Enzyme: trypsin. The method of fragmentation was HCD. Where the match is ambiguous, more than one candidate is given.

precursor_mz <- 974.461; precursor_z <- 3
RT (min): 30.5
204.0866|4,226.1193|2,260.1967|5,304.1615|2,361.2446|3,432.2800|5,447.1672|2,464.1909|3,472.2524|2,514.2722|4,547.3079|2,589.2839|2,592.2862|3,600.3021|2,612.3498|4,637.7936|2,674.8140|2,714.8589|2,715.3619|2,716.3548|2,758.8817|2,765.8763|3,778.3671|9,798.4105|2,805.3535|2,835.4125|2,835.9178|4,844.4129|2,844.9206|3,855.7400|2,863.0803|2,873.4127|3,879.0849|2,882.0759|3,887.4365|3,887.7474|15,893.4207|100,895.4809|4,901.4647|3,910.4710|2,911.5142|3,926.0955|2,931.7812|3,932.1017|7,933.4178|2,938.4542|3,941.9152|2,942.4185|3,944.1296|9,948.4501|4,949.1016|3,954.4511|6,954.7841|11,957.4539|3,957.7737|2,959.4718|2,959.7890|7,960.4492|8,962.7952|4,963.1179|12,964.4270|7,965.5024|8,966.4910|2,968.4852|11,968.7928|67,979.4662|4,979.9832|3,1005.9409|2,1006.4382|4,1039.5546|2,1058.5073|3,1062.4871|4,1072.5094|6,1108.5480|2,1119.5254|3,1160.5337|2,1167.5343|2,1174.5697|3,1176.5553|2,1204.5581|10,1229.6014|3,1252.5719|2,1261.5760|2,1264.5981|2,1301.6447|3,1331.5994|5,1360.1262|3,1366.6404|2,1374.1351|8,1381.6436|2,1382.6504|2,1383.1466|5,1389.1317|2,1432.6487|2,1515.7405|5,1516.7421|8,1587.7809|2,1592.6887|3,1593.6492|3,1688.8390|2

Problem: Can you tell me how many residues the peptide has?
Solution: 24 residues.

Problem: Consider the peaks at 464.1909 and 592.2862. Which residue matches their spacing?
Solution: Subtraction gives 128.0953, which matches the residue mass of lysine (K) (128.0950).

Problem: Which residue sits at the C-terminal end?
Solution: Residue: arginine (R).

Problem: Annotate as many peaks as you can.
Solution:
304.1615  y2
464.1909  y3
592.2862  y4
778.3671  y5
964.4270  y7
589.2839  y9(2+)
674.8140  y11(2+)
805.3535  y13(2+)
941.9152  y15(2+)
1005.9409  y16(2+)
1062.4871  y17(2+)
1204.5581  y20(2+)
893.4207  y22(3+)
514.2722  b4
798.4105  b7
911.5142  b8
1039.5546  b9
600.3021  b10(2+)
979.4662  b17(2+)
1072.5094  b19(2+)
1229.6014  b21(2+)
1374.1351  b23(2+)
447.1672  y3-NH3
1160.5337  y9-NH3
637.7936  y10-NH3(2+)
1331.5994  y11-NH3
1432.6487  y12-NH3
1592.6887  y13-NH3
1167.5343  y19-NH3(2+)
226.1193  b2-H2O
968.7928  precursor-NH3(3+)
942.4185  y15(2+) iso1
1006.4382  y16(2+) iso1

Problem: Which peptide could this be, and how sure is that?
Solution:
1) KDNRGNLLQC(+57.02)IC(+57.02)TGNGRGEWKC(+57.02)ER	near certain